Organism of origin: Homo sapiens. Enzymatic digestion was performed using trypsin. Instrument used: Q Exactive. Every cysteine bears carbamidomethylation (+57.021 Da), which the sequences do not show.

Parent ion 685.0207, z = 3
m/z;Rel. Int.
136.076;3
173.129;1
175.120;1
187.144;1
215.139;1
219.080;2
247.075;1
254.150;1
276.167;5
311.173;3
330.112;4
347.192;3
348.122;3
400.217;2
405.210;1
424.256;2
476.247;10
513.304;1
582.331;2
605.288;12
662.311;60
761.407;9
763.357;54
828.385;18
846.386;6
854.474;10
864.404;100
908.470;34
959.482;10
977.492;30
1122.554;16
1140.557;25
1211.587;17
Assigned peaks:
y8+: 864.404
y6+: 662.311
y7+: 763.357
y9+: 977.492
y10+: 1140.557
y11+: 1211.587
y10-H2O+: 1122.554
y5+: 605.288
y9-H2O+: 959.482
y4+: 476.247
y8-H2O+: 846.386
y2+: 276.167
immonium Y: 136.076
b4-H2O+: 311.173
b7-H2O+: 582.331
b5+: 400.217
y3+: 405.210
b6+: 513.304
b3-H2O+: 254.150
y1+: 175.120
internal-LT: 215.139
internal-LT-CO: 187.144
Peptide: ASLGALSLEAYLTTGEAETR (99%)
Chemical formula: C88H145N23O33 | Precursor mass error: +1.3 ppm | Matched intensity: 81% | Cleavages seen: 13 of 19 | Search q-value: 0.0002 | Residues the ladder does not order: A1-A5, S7-E9